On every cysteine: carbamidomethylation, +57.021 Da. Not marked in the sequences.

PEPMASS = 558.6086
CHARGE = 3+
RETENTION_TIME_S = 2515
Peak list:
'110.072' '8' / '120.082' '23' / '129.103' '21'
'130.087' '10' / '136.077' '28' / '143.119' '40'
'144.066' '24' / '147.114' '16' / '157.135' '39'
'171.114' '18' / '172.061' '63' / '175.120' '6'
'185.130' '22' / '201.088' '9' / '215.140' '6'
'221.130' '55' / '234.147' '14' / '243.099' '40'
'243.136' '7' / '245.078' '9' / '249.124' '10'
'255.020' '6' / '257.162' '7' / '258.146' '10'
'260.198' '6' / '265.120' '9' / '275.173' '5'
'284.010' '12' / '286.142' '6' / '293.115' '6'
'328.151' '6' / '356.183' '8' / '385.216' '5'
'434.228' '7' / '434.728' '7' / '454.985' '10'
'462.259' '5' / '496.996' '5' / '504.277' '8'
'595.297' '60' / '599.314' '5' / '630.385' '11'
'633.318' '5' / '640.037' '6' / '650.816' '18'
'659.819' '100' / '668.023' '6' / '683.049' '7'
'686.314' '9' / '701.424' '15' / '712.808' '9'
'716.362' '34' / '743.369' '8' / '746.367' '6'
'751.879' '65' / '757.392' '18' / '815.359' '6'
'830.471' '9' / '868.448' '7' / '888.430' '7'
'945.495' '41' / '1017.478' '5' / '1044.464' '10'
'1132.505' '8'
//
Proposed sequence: [Acetyl]-EALEAAEREETQQK - 99%
Mods: acetylation on the N-terminus | Chemical formula: C68H112N20O29 | Mass error: +8.1 ppm | Explained intensity: 55% | Protein match: Homer protein homolog 3 (HOMER3, Q9NSC5) | Position in protein: 283-296 | Species: Homo sapiens
Peak labels: 129.103: y1-H2O; 130.087: y1-NH3; 144.066: a1; 147.114: y1; 157.135: AL-CO internal; 172.061: b1; 185.130: AL internal; 201.088: EA internal; 215.140: LE-CO internal; 243.099: b2; 243.136: LE internal; 257.162: y2-H2O; 258.146: y2-NH3; 275.173: y2; 356.183: b3; 504.277: y4; 595.297: y10 2+; 633.318: y5; 650.816: y11-H2O 2+; 659.819: y11 2+; 716.362: y12 2+; 743.369: y13-NH3 2+; 751.879: y13 2+

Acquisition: Species sampled: Homo sapiens. Proteolysis: trypsin. The technique used to fragment the peptides was HCD.